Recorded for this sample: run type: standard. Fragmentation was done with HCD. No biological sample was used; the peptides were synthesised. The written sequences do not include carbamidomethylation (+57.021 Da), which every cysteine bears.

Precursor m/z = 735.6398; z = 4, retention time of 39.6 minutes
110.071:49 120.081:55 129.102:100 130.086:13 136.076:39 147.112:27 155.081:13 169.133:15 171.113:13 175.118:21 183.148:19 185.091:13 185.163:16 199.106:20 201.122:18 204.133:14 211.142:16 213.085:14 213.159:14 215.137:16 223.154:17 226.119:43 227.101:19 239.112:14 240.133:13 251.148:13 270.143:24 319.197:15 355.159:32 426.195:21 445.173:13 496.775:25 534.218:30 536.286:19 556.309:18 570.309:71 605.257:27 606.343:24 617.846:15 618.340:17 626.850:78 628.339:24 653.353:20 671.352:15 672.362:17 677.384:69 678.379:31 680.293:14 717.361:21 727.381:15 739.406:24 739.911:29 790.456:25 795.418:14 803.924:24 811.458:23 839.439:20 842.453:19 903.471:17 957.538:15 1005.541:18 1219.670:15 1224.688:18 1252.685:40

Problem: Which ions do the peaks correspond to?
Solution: 147.112 -> y1 +K, 319.197 -> y3 +TA, 606.343 -> y6 +SSL, 677.384 -> y7 +A, 790.456 -> y8 +I, 1005.541 -> y10 +NT, 239.112 -> b2 +HT, 496.775 -> b8^2, 570.309 -> b9^2 +F, 1252.685 -> b10 +L, 626.850 -> b10^2, 739.406 -> b12^2 +PQ, 803.924 -> b13^2 +E, 536.286 -> b13^3, 839.439 -> b14^2 +A, 903.471 -> b15^2 +Q, 717.361 -> b18^3 +ENT, 129.102 -> y1-H2O, 130.086 -> y1-NH3, 201.122 -> y2-NH3, 617.846 -> b10-H2O^2, 618.340 -> b10-NH3^2, 795.418 -> b13-NH3^2, 1224.688 -> a10, 183.148 -> int LP-CO, 211.142 -> int LP, 215.137 -> int TI, 226.119 -> int PQ, 355.159 -> int PQE, 426.195 -> int PQEA, 110.071 -> imm. H, 120.081 -> imm. F, 739.911 -> b12^2 iso1

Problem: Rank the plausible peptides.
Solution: HTILRSHFFLPQEAQENTIASSLTAK
Estimated probability: 99%